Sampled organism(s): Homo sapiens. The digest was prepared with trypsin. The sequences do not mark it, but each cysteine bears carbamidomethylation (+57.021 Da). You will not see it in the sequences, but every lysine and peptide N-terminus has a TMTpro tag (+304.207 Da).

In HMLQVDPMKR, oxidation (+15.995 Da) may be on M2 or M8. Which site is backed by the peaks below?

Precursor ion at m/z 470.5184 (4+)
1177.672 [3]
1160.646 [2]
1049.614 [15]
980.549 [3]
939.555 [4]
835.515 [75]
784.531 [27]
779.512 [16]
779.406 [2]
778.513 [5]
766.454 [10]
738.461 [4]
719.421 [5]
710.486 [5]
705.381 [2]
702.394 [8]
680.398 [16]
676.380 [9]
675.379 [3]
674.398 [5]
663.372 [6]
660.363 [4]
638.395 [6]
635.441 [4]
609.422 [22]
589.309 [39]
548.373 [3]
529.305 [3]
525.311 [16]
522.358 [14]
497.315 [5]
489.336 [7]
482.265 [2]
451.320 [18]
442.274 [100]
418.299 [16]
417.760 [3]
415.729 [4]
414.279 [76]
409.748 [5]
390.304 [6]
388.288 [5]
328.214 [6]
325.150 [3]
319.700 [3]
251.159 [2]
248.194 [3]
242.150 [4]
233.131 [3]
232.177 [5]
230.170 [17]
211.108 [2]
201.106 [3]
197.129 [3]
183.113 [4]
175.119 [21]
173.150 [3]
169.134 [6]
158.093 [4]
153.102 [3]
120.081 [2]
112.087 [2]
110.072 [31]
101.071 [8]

It sits on M2: HM[Oxidation]LQVDPMKR. Looking at y6++ at 525.311, b2 at 589.309 and y4 at 835.515, the match is with M2, not with M8.

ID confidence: 0.99
Fragment matches: 101.071: immonium Q; 110.072: immonium H; 112.087: immonium R-NH3; 158.093: y1-NH3; 175.119: y1; 242.150: LQ internal; 409.748: y4-NH3++; 414.279: a1; 415.729: b4++; 442.274: b1; 525.311: y6++; 589.309: b2; 638.395: b3-CH4SO; 674.398: a3; 702.394: b3; 738.461: y3; 766.454: b4-CH4SO; 835.515: y4; 980.549: b6-CH4SO; 1049.614: y6; 1160.646: y7-NH3; 1177.672: y7